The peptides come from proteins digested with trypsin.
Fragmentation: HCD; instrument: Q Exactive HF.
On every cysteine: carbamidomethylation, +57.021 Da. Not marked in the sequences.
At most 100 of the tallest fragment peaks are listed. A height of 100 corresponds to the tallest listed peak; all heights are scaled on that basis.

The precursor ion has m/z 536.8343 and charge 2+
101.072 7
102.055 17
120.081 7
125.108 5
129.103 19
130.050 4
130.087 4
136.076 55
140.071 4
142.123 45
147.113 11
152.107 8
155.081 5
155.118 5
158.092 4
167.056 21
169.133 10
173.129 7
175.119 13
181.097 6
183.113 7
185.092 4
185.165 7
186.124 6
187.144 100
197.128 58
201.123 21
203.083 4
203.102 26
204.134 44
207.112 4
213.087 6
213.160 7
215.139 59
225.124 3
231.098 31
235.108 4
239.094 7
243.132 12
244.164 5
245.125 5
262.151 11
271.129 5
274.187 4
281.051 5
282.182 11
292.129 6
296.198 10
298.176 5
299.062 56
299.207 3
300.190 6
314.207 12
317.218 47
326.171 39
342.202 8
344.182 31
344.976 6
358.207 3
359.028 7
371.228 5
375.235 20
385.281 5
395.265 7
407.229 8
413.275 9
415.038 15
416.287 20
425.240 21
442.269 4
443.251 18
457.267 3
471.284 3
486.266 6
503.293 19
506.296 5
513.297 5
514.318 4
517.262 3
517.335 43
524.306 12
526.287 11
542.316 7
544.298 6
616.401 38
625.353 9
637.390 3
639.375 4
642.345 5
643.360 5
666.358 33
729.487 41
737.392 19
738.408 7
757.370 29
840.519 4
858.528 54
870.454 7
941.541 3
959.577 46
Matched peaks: y1 = 147.113; y2 = 204.134; y3 = 317.218; y4 = 416.287; y5 = 517.335; y6 = 616.401; y7 = 729.487; y8 = 858.528; y9 = 959.577; b2 = 215.139; b3 = 344.182; b4 = 457.267; y1-H2O = 129.103; y1-NH3 = 130.087; y2-H2O = 186.124; y3-H2O = 299.207; y3-NH3 = 300.190; y8-H2O = 840.519; y9-H2O^2+ = 471.284; b2-H2O = 197.128; b3-H2O = 326.171; b6-H2O = 639.375; a2 = 187.144; internal VT-CO = 173.129; internal VT-H2O = 183.113; internal LV-CO = 185.165; internal VT = 201.123; internal TE-CO = 203.102; internal TE-H2O = 213.087; internal LV = 213.160; internal EL-H2O = 225.124; internal TE = 231.098; internal EL = 243.132; internal LVT-H2O = 296.198; internal LVT = 314.207; internal ELV = 342.202; internal TVLG = 371.228; internal LVTV = 413.275; internal TELV = 443.251; Imm-E = 102.055
Proposed peptide: ITELVTVLGK
Certainty: 0.99
Mods: none | Chemical formula: C49H89N11O15 | Share of listed intensity explained: 59% | Cleavages seen: 9 of 9 | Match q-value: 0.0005 | Precursor neutral mass: 1071.654 Da | Specificity: one end was not made by the enzyme | Residues the ladder does not order: none